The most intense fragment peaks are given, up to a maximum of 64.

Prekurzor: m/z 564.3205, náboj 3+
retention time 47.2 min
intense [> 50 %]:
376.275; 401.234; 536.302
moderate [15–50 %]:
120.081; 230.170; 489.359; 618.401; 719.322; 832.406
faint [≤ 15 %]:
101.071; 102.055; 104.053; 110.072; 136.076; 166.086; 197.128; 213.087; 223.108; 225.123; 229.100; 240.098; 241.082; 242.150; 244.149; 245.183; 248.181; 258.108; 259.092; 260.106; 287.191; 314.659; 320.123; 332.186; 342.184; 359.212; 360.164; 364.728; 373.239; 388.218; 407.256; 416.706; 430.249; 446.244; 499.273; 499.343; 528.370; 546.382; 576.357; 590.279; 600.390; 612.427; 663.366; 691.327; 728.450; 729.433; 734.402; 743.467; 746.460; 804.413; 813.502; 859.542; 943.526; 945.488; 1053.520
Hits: {"(tmt)-EAC(cam)ELLQELK(tmt)": "99%"}
Matched intensity: 46%; Bonds covered: 9 of 9; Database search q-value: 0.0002; Protein match: Uncharacterized protein (DQK91_06345, A0A6P1ZM60); Location: 494-503; Measured neutral mass: 1689.940 Da; Residues whose order the peaks leave open: none
Fragment annotation:
m/z 101.07: immonium Q
m/z 102.06: immonium E
m/z 230.17: intact tag
m/z 245.18: y2²⁺
m/z 359.21: b1
m/z 364.73: y4-H2O²⁺
m/z 376.28: y1
m/z 430.25: b2
m/z 489.36: y2
m/z 590.28: b3
m/z 600.39: y3-H2O
m/z 618.40: y3
m/z 691.33: a4
m/z 719.32: b4
m/z 728.45: y4-H2O
m/z 729.43: y4-NH3
m/z 746.46: y4
m/z 804.41: a5
m/z 832.41: b5
m/z 859.54: y5
m/z 945.49: b6

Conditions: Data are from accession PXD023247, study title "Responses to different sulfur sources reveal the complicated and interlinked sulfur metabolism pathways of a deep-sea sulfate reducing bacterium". organism=Oceanidesulfovibrio marinus. Recorded for this sample: run type: fraction series; strain: CS1; material: cells. The protein sample was treated with trypsin for digestion. Tandem mass spectra were obtained on Q Exactive Plus by means of HCD fragmentation.